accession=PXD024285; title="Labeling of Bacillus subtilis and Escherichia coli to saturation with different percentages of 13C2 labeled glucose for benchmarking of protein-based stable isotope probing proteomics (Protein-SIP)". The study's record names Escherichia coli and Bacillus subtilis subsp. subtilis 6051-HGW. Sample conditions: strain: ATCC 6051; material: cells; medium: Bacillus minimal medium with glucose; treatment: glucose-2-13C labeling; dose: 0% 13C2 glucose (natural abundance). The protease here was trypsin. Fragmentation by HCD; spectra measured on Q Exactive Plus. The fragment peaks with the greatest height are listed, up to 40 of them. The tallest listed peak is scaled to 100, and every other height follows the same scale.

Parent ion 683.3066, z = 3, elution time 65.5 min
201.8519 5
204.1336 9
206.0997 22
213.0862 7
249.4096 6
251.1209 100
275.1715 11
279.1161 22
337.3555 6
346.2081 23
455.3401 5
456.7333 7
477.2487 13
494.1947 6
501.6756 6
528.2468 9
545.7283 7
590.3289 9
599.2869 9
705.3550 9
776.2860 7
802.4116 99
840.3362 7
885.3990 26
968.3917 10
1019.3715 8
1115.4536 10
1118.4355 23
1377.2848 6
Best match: MFAC[Carbamidomethyl]EHENVQPDLMAAGK
Est. probability: 99%
Mods: carbamidomethylation on C4
Error: +0.9 ppm
Explained intensity: 81%
Bond coverage: 11 of 17
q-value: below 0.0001
Taxon: Bacillus subtilis
Precursor neutral mass: 2046.898 Da
Order not fixed by the main ion series: M1-F2, A3-H6, E7-N8, G17-K18
Peak labels: 204.1336 (y2), 213.0862 (int PD), 251.1209 (a2), 275.1715 (y3), 279.1161 (b2), 346.2081 (y4), 456.7333 (y9-H2O++), 477.2487 (y5), 501.6756 (b8-NH3++), 528.2468 (int PDLMA), 590.3289 (y6), 599.2869 (int PDLMAA), 705.3550 (y7), 776.2860 (b6), 802.4116 (y8), 885.3990 (y16++), 1019.3715 (b8), 1118.4355 (b9)